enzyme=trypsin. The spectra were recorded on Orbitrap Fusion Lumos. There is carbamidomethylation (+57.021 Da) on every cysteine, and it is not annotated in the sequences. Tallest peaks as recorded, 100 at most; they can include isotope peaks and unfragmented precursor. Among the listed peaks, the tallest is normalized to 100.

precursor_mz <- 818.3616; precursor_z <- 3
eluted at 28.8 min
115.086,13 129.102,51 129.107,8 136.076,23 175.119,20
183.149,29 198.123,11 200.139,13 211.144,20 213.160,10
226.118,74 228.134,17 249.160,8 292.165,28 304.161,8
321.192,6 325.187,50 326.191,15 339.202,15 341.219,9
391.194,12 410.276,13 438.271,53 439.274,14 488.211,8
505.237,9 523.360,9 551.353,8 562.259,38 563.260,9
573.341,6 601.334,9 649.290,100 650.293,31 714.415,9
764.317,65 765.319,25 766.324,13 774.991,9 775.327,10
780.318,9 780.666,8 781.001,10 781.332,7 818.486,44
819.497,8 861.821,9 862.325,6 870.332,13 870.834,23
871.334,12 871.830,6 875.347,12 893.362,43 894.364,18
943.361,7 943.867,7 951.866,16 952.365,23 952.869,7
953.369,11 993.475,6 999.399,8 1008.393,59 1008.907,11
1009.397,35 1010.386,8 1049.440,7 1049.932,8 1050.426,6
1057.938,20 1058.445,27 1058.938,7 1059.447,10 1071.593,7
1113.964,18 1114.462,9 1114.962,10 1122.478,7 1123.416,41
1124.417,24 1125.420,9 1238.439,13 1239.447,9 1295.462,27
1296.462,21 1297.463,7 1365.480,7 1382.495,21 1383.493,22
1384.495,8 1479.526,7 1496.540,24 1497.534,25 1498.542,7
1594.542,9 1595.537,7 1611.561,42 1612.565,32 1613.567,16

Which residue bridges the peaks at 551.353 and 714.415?
That is a gap of 163.062, so it matches tyrosine (Y) (residue mass 163.063).

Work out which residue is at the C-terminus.
Arginine (R)

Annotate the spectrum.
y1 +R (175.119), y2 +E (304.161), y3 +S (391.194), y4 +N (505.237), y5 +G (562.259), y6 +S (649.290), y7 +D (764.317), y8 +E (893.362), y9 +D (1008.393), y10 +D (1123.416), y11 +D (1238.439), y12 +G (1295.462), y13 +S (1382.495), y14 +N (1496.540), y15 +D (1611.561), y16(2+) +K (870.332), y17(2+) +Y (951.866), y19(2+) +VI (1057.938), y21(3+) +PQ (780.666), b2 +LP (211.144), b3 +Q (339.202), b4 +V (438.271), b5 +I (551.353), b6 +Y (714.415), b9 +KDN (1071.593), y4-17 (488.211), y8-18 (875.347), y13-17 (1365.480), y15-17 (1594.542), y16-17(2+) (861.821), y18-18(2+) (999.399), b3-18 (321.192), a2 (183.149), a4 (410.276), a5 (523.360), int. PQ-28 (198.123), int. QV-28 (200.139), int. VI (213.160), int. PQ (226.118), int. QV (228.134), int. YK (292.165), int. PQV (325.187), int. QVI (341.219), int. PQVIY (601.334), imm(Y) (136.076), int. PQV+i (326.191), b4+i (439.274), y5+i (563.260), y6+i (650.293), y7+i (765.319), y7+2i (766.324), y21(3+)+i (781.001), y21(3+)+2i (781.332), y16-17(2+)+i (862.325), y16(2+)+i (870.834), y16(2+)+2i (871.334), y16(2+)+3i (871.830), y8+i (894.364), y17(2+)+i (952.365), y17(2+)+2i (952.869), y17(2+)+3i (953.369), y9+i (1009.397), y19(2+)+i (1058.445), y19(2+)+2i (1058.938), y19(2+)+3i (1059.447), y10+i (1124.417), y10+2i (1125.420), y11+i (1239.447), y12+i (1296.462), y12+2i (1297.463), y13+i (1383.493), y13+2i (1384.495), y14+i (1497.534), y14+2i (1498.542), y15-17+i (1595.537), y15+i (1612.565), y15+2i (1613.567)

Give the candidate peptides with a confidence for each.
LPQVIYKDNSGDDDEDSGNSER
Confidence: 99%
Alternatives: none close